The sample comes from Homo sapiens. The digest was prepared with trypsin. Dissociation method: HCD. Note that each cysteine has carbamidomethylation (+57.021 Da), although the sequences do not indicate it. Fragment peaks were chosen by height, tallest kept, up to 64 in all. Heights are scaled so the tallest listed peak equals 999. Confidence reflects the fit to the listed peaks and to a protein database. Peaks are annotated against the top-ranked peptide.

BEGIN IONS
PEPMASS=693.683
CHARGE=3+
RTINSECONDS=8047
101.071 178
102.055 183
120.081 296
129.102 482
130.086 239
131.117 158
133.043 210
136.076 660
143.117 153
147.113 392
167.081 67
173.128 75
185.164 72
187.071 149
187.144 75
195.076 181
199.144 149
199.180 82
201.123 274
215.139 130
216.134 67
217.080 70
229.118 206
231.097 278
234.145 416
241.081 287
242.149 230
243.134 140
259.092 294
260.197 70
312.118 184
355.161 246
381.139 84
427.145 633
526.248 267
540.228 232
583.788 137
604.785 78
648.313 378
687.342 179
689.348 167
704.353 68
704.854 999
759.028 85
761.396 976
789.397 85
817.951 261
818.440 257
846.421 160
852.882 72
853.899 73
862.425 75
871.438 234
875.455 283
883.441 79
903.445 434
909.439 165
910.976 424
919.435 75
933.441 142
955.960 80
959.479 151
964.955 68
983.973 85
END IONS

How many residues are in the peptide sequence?
17 residues long.

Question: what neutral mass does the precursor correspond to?
The neutral mass is 2078.027 Da, from (m/z − 1.00728) × 3.

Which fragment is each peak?
101.07 → Q immonium
102.06 → a1+
129.10 → y1-H2O+
130.09 → y1-NH3+
136.08 → Y immonium
147.11 → y1+
187.07 → int(AD)
201.12 → int(DL-CO)
215.14 → int(LE-CO)
216.13 → y2-H2O+
217.08 → int(ES)
229.12 → int(DL)
231.10 → a2+
234.15 → y2+
241.08 → b2-H2O+
243.13 → int(LE)
259.09 → b2+
312.12 → b3-H2O+
427.15 → b4-H2O+
526.25 → y4+
540.23 → b5-H2O+
583.79 → y9++
648.31 → y10++
704.85 → y11++
761.40 → y12++
817.95 → y13++
875.46 → y14++
910.98 → y15++

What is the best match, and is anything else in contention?
EEADLLLEQQRLDYESK
Estimated confidence: 0.90

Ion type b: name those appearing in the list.
b2.

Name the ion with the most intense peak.
The ion at m/z 704.854 is y11++, corresponding to the last 11 residues (LEQQRLDYESK), charge 2+.